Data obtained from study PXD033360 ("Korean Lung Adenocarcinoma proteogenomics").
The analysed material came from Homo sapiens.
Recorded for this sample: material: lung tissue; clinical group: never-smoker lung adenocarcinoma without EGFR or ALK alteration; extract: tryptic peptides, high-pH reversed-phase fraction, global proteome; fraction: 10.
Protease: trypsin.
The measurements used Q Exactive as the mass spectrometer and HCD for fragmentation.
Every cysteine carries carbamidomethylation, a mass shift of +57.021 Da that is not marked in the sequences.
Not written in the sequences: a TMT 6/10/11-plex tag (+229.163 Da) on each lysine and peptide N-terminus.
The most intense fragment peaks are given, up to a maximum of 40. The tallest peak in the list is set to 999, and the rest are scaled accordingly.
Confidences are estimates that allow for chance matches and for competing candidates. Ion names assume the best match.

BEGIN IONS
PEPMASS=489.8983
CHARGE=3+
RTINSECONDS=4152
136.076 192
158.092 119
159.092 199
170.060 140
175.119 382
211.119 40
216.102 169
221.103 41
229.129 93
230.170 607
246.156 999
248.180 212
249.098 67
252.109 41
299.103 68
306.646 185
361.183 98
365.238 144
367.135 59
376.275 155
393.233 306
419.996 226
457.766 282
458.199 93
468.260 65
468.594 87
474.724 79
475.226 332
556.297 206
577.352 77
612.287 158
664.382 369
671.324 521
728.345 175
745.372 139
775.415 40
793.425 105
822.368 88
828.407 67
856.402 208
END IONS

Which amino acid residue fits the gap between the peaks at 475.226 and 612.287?
The gap comes to 137.061. The residue that fits is histidine (H), residue mass 137.059.

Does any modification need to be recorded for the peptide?
No, none.

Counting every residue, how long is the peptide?
Residue count: 10.

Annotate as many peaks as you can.
175.12,y1 +R
246.16,y2 +A
361.18,y3 +D
475.23,y4 +N
612.29,y5 +H
306.65,y5++
393.23,b1 +Y
556.30,b2 +Y
671.32,b3 +D
728.35,b4 +G
856.40,b5 +Q
158.09,y1-NH3
229.13,y2-NH3
458.20,y4-NH3
365.24,a1
828.41,a5
252.11,int HN
367.14,int HND
136.08,Y immonium
230.17,intact tag

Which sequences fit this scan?
YYDGQHNDAR
P(correct): 99%
Not ruled out: none

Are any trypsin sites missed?
No missed cleavages.